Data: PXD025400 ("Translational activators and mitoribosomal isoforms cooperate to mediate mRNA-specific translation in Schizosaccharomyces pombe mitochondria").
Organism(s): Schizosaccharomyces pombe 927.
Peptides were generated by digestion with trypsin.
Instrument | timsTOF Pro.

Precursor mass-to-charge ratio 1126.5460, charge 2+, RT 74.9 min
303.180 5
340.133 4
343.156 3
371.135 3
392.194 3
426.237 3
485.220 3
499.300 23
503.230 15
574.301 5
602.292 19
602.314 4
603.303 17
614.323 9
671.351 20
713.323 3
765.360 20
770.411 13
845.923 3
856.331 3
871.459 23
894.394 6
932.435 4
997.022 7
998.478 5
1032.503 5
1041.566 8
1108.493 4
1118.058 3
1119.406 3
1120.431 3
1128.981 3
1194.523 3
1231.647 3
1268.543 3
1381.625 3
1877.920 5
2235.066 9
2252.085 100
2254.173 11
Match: C[+57.0215]TIQVYEETSGLTVGDPVQR (99%)
Molecular formula: C95H154N26O35S
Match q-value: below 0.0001
Source protein: V-type proton ATPase catalytic subunit A (vma1, P31406)
Position in protein: 69-88
Species: Schizosaccharomyces pombe
Measured neutral mass: 2251.077 Da
Fragment matches:
- 303.18: y_2
- 485.22: b_4-18
- 499.30: y_4
- 503.23: b_4
- 574.30: a_5
- 602.29: b_5
- 614.32: y_5
- 671.35: y_6
- 765.36: b_6
- 770.41: y_7
- 871.46: y_8
- 894.39: b_7
- 1041.57: y_10
- 1268.54: b_11
- 1381.63: b_12
- 1877.92: y_17
- 2252.09: prec